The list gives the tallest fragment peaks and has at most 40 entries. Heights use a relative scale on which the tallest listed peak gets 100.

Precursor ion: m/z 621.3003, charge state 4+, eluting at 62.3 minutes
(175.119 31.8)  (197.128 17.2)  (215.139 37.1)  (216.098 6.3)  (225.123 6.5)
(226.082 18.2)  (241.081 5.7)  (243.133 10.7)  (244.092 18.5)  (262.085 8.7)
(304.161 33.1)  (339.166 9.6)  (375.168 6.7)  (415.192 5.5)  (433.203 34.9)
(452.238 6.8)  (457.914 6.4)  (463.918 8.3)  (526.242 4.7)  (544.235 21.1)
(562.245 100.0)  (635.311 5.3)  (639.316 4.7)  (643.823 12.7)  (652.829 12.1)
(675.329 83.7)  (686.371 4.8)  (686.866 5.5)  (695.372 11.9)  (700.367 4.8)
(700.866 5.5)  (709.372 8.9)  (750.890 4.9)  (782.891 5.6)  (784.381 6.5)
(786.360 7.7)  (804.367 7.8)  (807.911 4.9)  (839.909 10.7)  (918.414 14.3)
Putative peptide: EINEKSTKIM[+15.9949]NIM[+15.9949]NELEEER
Probability: 0.99
Other possibilities: none found
Molecular formula: C101H172N28O40S2; Theoretical neutral mass: 2481.1727 Da; Precursor mass error: -0.2 ppm; Intensity explained: 85%; Cleavages seen: 10 of 19; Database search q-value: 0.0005; From protein: Non-muscle myosin II heavy chain (Q8SWQ7); Protein positions: 1478-1497
What each peak is:
(175.119 31.8) [y1]  (197.128 17.2) [?]  (215.139 37.1) [a2]  (216.098 6.3) [int NE-28]  (225.123 6.5) [b2-18]
(226.082 18.2) [int NE-18]  (241.081 5.7) [?]  (243.133 10.7) [b2]  (244.092 18.5) [int NE]  (262.085 8.7) [int M[+15.9949]N]
(304.161 33.1) [y2]  (339.166 9.6) [b3-18]  (375.168 6.7) [int IM[+15.9949]N]  (415.192 5.5) [y3-18]  (433.203 34.9) [y3]
(452.238 6.8) [?]  (457.914 6.4) [?]  (463.918 8.3) [?]  (526.242 4.7) [?]  (544.235 21.1) [y4-18]
(562.245 100.0) [y4]  (635.311 5.3) [?]  (639.316 4.7) [?]  (643.823 12.7) [b11-18^2]  (652.829 12.1) [b11^2]
(675.329 83.7) [y5]  (686.371 4.8) [?]  (686.866 5.5) [?]  (695.372 11.9) [?]  (700.367 4.8) [b12-18^2]
(700.866 5.5) [b12-18^2+i]  (709.372 8.9) [b12^2]  (750.890 4.9) [?]  (782.891 5.6) [b13^2]  (784.381 6.5) [b7-18]
(786.360 7.7) [y6-18]  (804.367 7.8) [y6]  (807.911 4.9) [?]  (839.909 10.7) [b14^2]  (918.414 14.3) [y7]

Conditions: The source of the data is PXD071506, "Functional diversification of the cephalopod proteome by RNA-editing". Organisms in this study: Homo sapiens and Doryteuthis pealeii. Peptides were produced with trypsin as the protease. The peptide ions were fragmented by HCD; the mass spectrometer was Orbitrap Exploris 480.